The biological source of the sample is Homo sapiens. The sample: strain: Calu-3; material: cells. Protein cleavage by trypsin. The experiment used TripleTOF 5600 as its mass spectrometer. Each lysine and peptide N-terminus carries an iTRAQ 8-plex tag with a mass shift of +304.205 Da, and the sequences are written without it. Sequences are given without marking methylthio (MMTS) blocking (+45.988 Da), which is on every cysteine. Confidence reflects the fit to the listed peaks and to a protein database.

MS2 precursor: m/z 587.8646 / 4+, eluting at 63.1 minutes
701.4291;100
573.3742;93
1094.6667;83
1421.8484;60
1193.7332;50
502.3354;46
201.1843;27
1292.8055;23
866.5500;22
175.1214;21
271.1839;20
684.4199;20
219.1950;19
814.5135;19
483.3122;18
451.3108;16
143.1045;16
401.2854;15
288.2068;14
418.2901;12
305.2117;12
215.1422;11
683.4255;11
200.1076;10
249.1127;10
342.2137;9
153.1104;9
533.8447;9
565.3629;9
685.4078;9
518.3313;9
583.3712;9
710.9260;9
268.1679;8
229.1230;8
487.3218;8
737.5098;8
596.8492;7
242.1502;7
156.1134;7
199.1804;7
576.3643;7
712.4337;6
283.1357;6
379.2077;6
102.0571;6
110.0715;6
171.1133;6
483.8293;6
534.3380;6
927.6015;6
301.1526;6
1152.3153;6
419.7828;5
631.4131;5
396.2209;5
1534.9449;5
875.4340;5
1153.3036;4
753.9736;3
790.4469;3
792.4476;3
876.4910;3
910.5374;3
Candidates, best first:
- KEVEVVEIIQATIIR: near certain
Mods: only the fixed ones; Elemental formula: C92[13C]14H186N26[15N]2O30; Theoretical neutral mass: 2347.4300 Da; Mass error: -0.3 ppm; Intensity explained: 64%; Protein match: Major vault protein (MVP, Q14764)
Explained peaks:
175.1214 y1
242.1502 internal IQ
288.2068 y2
301.1526 internal QAT
305.2117 tag ion
342.2137 y6-H2O(2+)
401.2854 y3
483.3122 b3(2+)
502.3354 y4
573.3742 y5
583.3712 precursor-H2O(4+)
683.4255 y6-H2O
701.4291 y6
737.5098 b1
814.5135 y7
866.5500 b2
927.6015 y8
1094.6667 b4
1193.7332 b5
1292.8055 b6
1421.8484 b7
1534.9449 b8